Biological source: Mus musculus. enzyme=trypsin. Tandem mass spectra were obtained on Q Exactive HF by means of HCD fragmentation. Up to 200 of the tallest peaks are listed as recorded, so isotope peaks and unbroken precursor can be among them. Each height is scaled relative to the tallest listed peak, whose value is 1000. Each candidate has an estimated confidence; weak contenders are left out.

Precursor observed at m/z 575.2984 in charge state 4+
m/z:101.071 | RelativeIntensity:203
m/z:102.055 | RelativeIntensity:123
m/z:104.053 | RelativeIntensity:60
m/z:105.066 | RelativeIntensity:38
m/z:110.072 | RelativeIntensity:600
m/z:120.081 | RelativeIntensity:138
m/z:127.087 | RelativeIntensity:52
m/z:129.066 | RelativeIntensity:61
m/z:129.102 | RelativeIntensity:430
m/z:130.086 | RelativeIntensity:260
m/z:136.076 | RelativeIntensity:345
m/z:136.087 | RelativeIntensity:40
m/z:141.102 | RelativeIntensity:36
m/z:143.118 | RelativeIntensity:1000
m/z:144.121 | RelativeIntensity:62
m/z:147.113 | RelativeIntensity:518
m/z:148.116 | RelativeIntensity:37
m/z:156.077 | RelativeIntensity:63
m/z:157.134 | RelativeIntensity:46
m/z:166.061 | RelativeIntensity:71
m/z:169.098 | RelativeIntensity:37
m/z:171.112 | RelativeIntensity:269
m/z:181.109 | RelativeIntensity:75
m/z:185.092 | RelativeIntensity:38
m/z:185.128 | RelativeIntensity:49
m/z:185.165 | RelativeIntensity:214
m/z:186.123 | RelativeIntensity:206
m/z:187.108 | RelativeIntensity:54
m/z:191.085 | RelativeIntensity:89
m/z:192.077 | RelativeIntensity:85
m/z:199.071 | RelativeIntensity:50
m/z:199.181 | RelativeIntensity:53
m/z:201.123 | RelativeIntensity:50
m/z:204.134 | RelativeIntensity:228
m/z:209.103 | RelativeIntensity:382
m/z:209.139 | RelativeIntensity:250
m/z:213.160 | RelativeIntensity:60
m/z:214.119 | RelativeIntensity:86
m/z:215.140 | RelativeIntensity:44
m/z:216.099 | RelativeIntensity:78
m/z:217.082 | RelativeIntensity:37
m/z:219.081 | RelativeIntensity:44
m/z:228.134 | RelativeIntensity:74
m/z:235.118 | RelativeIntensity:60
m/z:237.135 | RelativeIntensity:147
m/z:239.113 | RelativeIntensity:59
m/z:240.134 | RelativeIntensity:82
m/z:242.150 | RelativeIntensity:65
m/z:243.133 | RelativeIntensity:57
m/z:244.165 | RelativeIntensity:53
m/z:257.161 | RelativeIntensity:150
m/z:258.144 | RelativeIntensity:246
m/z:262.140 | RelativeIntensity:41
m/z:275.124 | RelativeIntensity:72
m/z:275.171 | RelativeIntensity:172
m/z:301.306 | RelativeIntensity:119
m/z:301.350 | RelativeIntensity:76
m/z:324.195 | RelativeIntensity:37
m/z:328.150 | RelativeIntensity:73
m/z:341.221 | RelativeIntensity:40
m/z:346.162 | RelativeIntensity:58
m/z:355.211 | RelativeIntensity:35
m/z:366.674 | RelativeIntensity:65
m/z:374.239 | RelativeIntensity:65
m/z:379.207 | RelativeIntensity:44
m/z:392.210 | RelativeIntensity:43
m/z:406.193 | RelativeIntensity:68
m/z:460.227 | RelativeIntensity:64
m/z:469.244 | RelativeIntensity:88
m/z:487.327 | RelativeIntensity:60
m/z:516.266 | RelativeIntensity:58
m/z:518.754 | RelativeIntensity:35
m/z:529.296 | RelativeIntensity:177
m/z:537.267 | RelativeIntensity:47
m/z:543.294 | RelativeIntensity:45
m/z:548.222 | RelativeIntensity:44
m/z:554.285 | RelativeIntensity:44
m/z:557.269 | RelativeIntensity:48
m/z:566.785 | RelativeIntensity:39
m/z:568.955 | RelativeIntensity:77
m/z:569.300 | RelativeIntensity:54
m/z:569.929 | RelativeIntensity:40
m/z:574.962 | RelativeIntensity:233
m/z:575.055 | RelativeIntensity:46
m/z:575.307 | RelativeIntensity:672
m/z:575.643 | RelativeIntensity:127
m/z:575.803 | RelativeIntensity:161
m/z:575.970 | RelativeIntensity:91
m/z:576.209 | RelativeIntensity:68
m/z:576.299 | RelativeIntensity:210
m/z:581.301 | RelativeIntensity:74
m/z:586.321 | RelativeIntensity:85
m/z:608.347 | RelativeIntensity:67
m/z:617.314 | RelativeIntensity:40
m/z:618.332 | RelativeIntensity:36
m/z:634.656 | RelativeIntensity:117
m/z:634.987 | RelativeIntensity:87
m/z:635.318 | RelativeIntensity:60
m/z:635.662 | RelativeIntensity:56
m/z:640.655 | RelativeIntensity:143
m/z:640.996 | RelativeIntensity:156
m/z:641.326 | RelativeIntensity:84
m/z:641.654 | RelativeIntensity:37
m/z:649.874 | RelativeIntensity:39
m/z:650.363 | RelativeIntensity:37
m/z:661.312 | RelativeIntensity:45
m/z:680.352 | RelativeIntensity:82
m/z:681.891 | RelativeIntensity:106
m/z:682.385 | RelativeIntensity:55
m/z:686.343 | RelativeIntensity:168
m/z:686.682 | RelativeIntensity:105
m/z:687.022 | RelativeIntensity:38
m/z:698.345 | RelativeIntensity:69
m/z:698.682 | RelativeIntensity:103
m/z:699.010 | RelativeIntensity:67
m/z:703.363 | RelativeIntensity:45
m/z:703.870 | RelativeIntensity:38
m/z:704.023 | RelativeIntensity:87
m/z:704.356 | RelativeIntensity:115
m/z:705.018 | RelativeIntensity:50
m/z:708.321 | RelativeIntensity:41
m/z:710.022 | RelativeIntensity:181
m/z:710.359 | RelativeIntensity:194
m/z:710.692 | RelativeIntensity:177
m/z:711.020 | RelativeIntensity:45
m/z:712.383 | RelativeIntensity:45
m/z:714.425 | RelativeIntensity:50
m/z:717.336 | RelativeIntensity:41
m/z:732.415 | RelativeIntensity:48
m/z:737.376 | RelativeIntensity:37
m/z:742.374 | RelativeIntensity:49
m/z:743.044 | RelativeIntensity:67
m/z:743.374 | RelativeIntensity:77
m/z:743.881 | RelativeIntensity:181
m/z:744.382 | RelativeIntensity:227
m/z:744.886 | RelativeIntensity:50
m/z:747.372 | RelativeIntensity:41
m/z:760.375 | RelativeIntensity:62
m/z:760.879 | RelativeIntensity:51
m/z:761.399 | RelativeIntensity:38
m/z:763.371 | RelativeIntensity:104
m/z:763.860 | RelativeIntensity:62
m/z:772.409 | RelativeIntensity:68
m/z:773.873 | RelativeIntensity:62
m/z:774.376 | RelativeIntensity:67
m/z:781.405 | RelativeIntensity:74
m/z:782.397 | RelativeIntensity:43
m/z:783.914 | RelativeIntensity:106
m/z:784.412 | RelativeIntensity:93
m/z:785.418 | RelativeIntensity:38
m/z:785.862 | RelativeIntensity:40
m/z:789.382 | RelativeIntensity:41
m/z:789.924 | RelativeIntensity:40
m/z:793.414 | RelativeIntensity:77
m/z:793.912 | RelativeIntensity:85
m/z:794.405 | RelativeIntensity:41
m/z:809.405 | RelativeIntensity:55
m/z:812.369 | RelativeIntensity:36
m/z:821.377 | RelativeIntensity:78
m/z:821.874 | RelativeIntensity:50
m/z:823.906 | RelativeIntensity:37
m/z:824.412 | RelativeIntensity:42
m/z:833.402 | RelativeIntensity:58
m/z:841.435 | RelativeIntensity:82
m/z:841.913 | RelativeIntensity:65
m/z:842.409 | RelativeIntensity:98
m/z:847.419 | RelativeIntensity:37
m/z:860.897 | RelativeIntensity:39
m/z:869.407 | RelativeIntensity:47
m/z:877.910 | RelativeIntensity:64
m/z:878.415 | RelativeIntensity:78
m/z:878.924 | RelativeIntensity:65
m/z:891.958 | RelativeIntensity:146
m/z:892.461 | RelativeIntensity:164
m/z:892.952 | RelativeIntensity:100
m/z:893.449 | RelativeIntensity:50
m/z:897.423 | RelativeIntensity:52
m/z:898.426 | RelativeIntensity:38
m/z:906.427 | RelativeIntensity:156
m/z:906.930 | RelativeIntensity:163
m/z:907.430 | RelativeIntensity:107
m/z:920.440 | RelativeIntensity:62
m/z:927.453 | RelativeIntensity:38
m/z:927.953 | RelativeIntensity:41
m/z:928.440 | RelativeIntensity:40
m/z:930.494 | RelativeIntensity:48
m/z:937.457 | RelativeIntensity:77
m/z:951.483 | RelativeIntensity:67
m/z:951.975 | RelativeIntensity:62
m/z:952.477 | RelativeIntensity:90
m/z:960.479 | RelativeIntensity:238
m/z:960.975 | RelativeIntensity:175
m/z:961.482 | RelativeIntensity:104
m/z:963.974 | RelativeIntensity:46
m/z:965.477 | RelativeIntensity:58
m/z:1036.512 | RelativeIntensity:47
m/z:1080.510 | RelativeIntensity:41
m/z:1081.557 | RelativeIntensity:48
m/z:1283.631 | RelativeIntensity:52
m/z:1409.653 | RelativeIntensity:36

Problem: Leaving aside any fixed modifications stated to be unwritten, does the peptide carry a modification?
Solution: None.

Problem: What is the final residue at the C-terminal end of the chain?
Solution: Lysine (K)

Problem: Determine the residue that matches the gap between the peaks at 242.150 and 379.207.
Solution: The gap comes to 137.057. The residue that fits is histidine (H), residue mass 137.059.

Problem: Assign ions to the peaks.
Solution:
Q immonium: 101.071
E immonium: 102.055
H immonium: 110.072
F immonium: 120.081
y1-H2O: 129.102
y1-NH3: 130.086
a2: 143.118
a2 13C: 144.121
y1: 147.113
y1 13C: 148.116
int. VS-H2O: 169.098
b2: 171.112
int. AH-CO: 181.109
int. LV-CO: 185.165
int. VS: 187.108
int. TD-H2O: 199.071
int. AH: 209.103
int. LV: 213.160
int. EL-CO: 215.140
int. TD: 217.082
int. VQ: 228.134
int. HT: 239.113
b3: 242.150
int. EL: 243.133
y4(2+): 244.165
y2-H2O: 257.161
y2-NH3: 258.144
int. HH: 275.124
y2: 275.171
int. AHH: 346.162
b7(2+): 366.674
y3: 374.239
b4: 379.207
y4: 487.327
b5: 516.266
y10-NH3(2+): 543.294
y11(2+): 608.347
b6: 617.314
y17(3+): 640.655
y17(3+) 13C: 640.996
y17(3+) 13C2: 641.326
y12(2+): 681.891
y18(3+): 686.343
y18(3+) 13C: 686.682
y18(3+) 13C2: 687.022
y19(3+): 710.022
y19(3+) 13C: 710.359
y19(3+) 13C2: 710.692
y13(2+): 732.415
y20(3+): 743.044
y20(3+) 13C: 743.374
y14(2+): 783.914
y14(2+) 13C: 784.412
b15-H2O(2+): 789.382
b16-NH3(2+): 833.402
y15(2+): 841.435
b16(2+): 841.913
b16(2+) 13C: 842.409
y16(2+): 891.958
y16(2+) 13C: 892.461
b17-H2O(2+): 897.423
b17(2+): 906.427
b17(2+) 13C: 906.930
b17(2+) 13C2: 907.430
y17-H2O(2+): 951.483
y17(2+): 960.479
y17(2+) 13C: 960.975
y17(2+) 13C2: 961.482

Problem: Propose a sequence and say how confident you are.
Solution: AVAHHTDCTFIRVSGSELVQK
ID confidence: firm
Other contenders: -

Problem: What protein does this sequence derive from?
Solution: 26S proteasome regulatory subunit 8 (Psmc5, P62196), residues 202 to 222.

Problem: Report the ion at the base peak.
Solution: The identity of the m/z 143.118 peak is a2: the first 2 residues (AV), charge 1+, minus CO.

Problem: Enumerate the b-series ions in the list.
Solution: b2, b3, b4, b5, b6, b7, b16 and b17.